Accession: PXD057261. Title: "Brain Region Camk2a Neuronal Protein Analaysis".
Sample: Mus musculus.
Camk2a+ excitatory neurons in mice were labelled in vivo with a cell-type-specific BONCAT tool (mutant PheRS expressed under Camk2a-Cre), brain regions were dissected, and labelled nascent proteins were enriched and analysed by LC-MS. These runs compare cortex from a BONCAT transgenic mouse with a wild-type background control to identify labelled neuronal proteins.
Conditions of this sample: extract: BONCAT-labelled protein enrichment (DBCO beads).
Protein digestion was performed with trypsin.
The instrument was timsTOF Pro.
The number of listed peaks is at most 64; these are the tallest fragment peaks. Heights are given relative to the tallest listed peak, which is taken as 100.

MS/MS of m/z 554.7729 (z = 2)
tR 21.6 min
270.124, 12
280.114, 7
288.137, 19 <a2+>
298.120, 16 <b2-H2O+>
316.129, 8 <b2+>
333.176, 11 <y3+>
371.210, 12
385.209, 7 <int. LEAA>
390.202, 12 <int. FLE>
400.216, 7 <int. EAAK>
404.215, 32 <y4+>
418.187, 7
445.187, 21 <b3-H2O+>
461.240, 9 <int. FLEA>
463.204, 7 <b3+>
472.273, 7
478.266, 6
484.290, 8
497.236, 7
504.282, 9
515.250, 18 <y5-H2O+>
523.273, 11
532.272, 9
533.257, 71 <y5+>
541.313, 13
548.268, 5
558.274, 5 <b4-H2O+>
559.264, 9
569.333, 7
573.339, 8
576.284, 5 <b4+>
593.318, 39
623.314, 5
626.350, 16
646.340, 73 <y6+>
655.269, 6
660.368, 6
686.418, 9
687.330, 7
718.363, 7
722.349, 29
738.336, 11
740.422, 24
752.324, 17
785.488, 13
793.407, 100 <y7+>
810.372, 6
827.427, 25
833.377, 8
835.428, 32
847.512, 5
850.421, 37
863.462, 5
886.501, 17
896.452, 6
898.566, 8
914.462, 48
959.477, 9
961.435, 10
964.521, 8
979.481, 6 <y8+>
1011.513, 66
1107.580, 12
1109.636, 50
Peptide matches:
* EWFLEAAKD	0.99
Chemical formula: C52H73N11O16
Monoisotopic mass: 1107.5237 Da
Intensity explained: 39%
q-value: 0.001
Measured neutral mass: 1107.531 Da
Termini: one end was not made by the enzyme
Residues whose order the peaks leave open: A7-D9